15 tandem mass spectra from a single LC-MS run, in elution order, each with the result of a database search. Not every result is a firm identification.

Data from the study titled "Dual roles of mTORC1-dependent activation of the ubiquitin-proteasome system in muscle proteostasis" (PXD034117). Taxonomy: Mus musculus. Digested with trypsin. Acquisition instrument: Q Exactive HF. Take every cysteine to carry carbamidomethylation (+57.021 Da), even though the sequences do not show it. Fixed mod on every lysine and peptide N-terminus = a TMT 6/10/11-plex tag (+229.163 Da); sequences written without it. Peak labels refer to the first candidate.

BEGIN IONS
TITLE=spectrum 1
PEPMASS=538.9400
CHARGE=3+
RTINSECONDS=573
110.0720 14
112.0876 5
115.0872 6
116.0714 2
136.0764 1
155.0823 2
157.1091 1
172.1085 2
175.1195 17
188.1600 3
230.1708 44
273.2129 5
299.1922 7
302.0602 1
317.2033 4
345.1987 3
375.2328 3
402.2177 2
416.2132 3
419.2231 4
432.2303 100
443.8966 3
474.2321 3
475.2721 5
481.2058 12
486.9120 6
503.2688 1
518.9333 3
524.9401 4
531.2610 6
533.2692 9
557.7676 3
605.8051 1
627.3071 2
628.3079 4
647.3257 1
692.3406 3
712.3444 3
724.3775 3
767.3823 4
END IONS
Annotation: no assignments
Candidates: unknown

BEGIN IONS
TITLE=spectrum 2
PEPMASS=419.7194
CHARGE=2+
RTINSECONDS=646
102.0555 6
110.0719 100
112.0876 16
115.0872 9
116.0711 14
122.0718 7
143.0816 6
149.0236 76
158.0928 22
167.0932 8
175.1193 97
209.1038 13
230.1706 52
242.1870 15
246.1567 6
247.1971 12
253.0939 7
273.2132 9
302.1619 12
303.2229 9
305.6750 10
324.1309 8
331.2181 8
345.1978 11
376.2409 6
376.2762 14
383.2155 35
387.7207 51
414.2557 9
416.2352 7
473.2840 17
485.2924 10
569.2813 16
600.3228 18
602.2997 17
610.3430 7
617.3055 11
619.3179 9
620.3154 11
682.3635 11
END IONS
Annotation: no assignments
Candidates: no reliable match

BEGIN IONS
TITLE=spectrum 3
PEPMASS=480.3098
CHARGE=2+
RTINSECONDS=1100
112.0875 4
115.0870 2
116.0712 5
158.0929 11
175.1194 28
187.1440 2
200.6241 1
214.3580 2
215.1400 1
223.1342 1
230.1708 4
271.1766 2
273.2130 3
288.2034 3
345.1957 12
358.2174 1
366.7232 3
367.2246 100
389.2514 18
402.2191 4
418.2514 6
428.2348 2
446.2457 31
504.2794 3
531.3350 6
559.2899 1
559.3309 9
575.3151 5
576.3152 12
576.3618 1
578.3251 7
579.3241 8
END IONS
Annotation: no assignments
Candidates: none found

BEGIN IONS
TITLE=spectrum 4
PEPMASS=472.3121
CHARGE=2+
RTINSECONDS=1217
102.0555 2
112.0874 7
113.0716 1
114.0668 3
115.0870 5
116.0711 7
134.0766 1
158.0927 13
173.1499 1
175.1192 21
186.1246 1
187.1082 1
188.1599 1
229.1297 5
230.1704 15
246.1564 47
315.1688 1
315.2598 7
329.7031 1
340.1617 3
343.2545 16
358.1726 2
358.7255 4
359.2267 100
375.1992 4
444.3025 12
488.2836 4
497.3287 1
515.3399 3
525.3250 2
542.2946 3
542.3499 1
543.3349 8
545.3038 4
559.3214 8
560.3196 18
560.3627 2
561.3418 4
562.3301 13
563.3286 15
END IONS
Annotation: no assignments
Candidates: unidentified

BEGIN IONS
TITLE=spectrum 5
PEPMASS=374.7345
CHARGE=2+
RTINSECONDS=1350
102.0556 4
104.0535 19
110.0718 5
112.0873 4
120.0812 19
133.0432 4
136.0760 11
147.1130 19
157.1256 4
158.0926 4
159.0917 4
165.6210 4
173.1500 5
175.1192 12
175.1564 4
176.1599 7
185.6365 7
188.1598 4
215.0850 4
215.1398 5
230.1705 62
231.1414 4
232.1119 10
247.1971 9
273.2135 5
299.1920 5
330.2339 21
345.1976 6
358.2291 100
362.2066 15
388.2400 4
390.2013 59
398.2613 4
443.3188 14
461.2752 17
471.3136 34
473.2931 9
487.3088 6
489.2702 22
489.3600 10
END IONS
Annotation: no assignments
Candidates: unassigned

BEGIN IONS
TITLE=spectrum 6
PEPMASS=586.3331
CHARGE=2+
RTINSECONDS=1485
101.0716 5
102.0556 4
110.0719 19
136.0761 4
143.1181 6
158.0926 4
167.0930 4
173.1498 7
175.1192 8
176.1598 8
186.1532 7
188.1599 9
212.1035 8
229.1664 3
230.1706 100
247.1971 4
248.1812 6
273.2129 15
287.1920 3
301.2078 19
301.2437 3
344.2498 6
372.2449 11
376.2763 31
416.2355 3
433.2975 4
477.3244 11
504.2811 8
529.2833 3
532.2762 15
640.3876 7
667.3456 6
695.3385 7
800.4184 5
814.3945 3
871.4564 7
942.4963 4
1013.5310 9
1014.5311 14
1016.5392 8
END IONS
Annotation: no assignments
Candidates: not identified

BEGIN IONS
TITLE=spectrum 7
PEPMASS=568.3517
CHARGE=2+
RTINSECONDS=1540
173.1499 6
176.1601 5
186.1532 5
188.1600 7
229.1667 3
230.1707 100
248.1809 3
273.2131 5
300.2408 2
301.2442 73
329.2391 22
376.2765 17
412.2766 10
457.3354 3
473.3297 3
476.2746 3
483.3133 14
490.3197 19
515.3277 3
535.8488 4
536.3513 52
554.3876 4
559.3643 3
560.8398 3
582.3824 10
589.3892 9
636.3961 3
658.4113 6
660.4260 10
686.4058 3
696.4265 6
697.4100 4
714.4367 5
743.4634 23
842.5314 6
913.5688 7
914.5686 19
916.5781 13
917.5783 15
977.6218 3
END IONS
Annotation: no assignments
Candidates: no confident match

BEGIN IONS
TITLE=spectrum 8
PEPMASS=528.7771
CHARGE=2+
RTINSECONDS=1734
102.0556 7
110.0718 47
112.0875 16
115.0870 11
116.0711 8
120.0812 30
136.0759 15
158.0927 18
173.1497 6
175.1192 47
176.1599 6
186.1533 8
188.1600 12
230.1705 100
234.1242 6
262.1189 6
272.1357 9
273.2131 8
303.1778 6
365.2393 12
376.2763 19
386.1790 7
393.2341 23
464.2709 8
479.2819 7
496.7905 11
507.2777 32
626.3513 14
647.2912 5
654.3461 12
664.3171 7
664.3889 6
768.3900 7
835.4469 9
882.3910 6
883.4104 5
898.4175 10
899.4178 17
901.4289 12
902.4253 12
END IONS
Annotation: no assignments
Candidates: no reliable match

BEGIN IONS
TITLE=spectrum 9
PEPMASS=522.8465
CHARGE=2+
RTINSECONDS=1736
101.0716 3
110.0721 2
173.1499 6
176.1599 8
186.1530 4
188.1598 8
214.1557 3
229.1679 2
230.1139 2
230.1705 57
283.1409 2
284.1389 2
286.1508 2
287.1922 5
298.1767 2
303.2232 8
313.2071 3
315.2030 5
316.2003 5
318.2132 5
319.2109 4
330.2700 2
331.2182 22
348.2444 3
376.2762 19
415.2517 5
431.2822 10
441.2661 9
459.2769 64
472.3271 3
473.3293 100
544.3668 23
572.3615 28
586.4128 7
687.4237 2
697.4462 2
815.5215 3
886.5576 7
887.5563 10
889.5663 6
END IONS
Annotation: no assignments
Candidates: unknown

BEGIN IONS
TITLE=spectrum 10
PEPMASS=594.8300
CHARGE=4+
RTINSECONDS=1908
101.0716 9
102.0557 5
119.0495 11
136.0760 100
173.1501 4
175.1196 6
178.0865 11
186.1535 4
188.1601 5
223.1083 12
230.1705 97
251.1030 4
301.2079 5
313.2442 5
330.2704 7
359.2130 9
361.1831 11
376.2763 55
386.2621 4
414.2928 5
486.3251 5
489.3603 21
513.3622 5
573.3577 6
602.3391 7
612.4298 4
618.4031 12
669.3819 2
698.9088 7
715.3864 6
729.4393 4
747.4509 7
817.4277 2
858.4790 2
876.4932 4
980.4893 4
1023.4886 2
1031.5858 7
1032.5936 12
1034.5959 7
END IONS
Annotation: no assignments
Candidates: no confident match

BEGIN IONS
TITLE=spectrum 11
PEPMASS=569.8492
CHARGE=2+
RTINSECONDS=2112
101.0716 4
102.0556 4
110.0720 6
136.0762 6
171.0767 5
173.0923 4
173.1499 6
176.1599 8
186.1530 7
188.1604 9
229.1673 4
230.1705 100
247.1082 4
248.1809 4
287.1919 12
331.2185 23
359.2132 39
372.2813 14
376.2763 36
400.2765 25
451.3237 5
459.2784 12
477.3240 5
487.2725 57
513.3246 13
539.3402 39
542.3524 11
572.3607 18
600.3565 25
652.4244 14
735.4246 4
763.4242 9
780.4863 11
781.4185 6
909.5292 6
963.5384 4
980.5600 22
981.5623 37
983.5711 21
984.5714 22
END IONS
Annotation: no assignments
Candidates: none found

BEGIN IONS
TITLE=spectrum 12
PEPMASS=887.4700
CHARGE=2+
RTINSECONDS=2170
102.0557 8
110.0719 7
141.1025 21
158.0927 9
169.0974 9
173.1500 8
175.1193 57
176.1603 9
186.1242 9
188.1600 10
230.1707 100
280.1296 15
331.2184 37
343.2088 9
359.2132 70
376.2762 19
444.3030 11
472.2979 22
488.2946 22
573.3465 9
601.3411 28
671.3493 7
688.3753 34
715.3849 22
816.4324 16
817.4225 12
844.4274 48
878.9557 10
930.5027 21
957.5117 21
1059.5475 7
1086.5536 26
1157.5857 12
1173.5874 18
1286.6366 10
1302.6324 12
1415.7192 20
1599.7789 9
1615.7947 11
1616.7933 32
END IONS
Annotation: no assignments
Candidates: not identified

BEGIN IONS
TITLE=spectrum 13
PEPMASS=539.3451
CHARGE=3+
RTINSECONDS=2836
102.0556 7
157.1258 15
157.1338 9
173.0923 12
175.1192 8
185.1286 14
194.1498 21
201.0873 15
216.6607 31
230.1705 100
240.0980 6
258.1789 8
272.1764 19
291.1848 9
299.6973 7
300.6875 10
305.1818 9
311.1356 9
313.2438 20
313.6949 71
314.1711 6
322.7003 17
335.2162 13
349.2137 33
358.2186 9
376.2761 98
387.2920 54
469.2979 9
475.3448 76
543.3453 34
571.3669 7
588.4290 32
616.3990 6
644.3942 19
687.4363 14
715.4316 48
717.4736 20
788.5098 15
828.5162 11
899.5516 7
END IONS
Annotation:
230.1705  whole tag
376.2761  y1
715.4316  b5
717.4736  y4
788.5098  y5
828.5162  b6
102.0556  E immonium
899.5516  b7
Candidates:
* ISDLGLAVELK	25%
* none of these	75%

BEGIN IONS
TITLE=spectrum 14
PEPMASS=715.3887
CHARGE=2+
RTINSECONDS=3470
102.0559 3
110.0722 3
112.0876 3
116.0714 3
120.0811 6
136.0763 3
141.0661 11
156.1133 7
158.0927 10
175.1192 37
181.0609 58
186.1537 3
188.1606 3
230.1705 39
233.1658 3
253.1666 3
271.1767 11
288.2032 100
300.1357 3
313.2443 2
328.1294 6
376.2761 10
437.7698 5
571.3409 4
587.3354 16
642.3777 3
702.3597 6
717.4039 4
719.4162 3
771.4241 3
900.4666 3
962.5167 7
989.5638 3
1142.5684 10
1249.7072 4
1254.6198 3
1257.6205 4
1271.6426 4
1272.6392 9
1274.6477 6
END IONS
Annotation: no assignments
Candidates: no confident match

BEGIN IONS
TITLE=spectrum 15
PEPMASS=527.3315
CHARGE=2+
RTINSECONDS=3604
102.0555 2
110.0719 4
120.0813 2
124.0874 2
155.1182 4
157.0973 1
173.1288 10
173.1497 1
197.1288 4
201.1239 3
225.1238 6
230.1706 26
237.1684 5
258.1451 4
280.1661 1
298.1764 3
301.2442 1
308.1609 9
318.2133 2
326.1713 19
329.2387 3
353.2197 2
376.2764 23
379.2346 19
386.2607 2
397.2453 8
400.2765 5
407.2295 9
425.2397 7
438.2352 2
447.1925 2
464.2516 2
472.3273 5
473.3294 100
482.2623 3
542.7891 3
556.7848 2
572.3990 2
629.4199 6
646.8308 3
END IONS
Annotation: no assignments
Candidates: unidentified